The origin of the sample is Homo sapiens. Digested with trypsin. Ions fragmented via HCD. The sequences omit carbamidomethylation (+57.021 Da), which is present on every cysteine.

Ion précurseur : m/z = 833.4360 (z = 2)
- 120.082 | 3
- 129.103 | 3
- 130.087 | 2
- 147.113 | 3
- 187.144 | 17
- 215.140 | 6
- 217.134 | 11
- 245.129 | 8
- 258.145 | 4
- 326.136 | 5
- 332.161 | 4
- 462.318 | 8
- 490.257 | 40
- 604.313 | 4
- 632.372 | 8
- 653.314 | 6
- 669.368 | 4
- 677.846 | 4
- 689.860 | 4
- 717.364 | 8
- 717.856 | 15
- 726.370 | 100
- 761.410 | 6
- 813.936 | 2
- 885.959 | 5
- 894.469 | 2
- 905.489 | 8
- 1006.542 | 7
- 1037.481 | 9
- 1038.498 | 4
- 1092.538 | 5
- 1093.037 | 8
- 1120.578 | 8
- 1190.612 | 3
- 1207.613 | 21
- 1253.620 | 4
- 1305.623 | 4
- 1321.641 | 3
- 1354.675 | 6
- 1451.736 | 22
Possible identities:
1. TLPFSNTCISRLEK (confidence 99%)
Modifications: only the fixed ones
Formula: C72H120N20O23S
Mass error: +1.1 ppm
Backbone bonds with an ion: 8 of 13
From protein: DNA endonuclease RBBP8 (RBBP8, Q99708)
Neutral mass: 1664.857 Da
Order taken from the database: T1-L2, C8-I9, S10-E13
Ions assigned:
y12++ 726.370
y12+ 1451.736
y10+ 1207.613
a2+ 187.144
y12-NH3++ 717.856
int PF-CO 217.134
y7+ 905.489
int PF 245.129
y9+ 1120.578
y12-H2O++ 717.364
y5+ 632.372
y8+ 1006.542
b2+ 215.140
y11+ 1354.675
y10++ 604.313
y11++ 677.846
int PFS 332.161
y2-H2O+ 258.145
y1-H2O+ 129.103
immonium F 120.082
y1+ 147.113
y1-NH3+ 130.087